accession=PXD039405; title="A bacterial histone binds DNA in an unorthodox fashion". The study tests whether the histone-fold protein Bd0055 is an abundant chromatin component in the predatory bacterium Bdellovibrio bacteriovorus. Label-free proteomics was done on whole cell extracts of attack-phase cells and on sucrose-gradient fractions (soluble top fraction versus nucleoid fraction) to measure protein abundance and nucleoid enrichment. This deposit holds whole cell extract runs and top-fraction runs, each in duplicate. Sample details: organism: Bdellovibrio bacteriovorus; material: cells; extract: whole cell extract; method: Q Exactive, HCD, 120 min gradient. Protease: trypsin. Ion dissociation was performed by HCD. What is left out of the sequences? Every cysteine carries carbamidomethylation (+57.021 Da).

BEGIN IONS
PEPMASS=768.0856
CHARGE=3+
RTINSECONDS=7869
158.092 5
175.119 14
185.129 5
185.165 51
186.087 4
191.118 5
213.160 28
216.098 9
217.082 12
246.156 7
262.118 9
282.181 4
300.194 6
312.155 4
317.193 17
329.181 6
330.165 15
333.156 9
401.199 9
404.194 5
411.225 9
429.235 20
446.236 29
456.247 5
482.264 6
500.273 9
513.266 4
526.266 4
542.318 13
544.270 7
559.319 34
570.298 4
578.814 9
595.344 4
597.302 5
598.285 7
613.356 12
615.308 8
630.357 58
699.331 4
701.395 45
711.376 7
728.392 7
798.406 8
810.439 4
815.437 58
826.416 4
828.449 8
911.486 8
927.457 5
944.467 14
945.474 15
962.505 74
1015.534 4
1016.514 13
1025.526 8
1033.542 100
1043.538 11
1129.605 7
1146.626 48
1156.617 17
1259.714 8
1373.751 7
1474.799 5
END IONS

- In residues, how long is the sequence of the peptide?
  Length: 22 residues.

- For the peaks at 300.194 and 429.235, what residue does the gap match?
  Measured gap 129.041 versus residue mass 129.043: a match to glutamate (E).

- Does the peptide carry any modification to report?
  No, nothing to report.

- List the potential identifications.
  VISEIASQTNLLAFNAAIEAAR, probability 99%

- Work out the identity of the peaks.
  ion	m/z
y1+ +R	175.119
y2+ +A	246.156
y3+ +A	317.193
y4+ +E	446.236
y5+ +I	559.319
y6+ +A	630.357
y7+ +A	701.395
y8+ +N	815.437
y9+ +F	962.505
y10+ +A	1033.542
y11+ +L	1146.626
y12+ +L	1259.714
y13+ +N	1373.751
y14+ +T	1474.799
b2+ +VI	213.160
b3+ +S	300.194
b4+ +E	429.235
b5+ +I	542.318
b6+ +A	613.356
b8+ +SQ	828.449
b10+ +TN	1043.538
b11+ +L	1156.617
y1-NH3+	158.092
y8-NH3+	798.406
y9-NH3+	945.474
y10-H2O+	1015.534
y10-NH3+	1016.514
y11-NH3+	1129.605
b3-H2O+	282.181
b4-H2O+	411.225
b6-H2O+	595.344
b8-H2O+	810.439
b9-H2O+	911.486
b10-H2O+	1025.526
a2+	185.165
internal IA	185.129
internal NA	186.087
internal SQ	216.098
internal SE	217.082
internal FN	262.118
internal ISE-H2O	312.155
internal TNL	329.181
internal ISE	330.165
internal AFN	333.156
internal AFNA	404.194